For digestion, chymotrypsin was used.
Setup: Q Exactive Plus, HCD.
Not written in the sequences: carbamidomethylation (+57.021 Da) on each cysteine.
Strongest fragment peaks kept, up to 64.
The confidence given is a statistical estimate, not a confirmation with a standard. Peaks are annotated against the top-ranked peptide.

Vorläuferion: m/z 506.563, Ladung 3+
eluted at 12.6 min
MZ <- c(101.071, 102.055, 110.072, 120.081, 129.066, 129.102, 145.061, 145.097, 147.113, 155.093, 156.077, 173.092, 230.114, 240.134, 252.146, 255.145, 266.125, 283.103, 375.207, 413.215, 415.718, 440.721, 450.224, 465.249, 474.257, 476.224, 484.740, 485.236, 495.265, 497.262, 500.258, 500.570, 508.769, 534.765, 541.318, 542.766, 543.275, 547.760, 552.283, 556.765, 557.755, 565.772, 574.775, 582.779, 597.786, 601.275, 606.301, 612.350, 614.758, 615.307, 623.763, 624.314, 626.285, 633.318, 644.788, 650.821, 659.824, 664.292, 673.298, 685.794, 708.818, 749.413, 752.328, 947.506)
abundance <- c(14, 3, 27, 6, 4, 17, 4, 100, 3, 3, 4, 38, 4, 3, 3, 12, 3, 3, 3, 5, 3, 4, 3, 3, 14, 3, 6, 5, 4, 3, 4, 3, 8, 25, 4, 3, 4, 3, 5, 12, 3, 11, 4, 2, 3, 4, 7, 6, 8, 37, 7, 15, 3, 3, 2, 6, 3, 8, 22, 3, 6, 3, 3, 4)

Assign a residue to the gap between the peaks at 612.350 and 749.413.
The residue matching the gap of 137.063 is histidine (H), residue mass 137.059.

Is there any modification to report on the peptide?
Yes, as follows: phosphorylation on S6.

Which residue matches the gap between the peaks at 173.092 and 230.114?
The spacing comes out at 57.022. That corresponds to glycine (G), residue mass 57.021.

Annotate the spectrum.
mz,ion
255.15,y2 +HV
413.22,y4 +SA
612.35,y6 +AK
749.41,y7 +H
375.21,y7++
947.51,y9 +PT
474.26,y9++
557.76,y10++ +S[Phospho]
601.28,y11++ +S
644.79,y12++ +S
673.30,y13++ +G
708.82,y14++ +A
173.09,b2 +TA
230.11,b3 +G
465.25,y9-H2O++
508.77,y10-H3PO4++
552.28,y11-H3PO4++
624.31,y13-H3PO4++
664.29,y13-H2O++
659.82,y14-H3PO4++
547.76,b12-H3PO4++
623.76,b13-NH3++
145.10,a2
101.07,internal AG-CO
129.07,internal AG
145.06,internal GS
110.07,Imm-H

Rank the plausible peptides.
TAGSSS[Phospho]PTHAKSAHV
Est. probability: 0.99

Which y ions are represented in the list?
y2, y4, y6, y7, y9, y10, y11, y12, y13 and y14.

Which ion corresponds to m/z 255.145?
The identity of the m/z 255.145 peak is y2: the last 2 residues (HV), charge 1+.

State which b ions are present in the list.
b2 and b3.

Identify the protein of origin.
Claudin-11 (CLDN11, O75508), residues 193 to 207.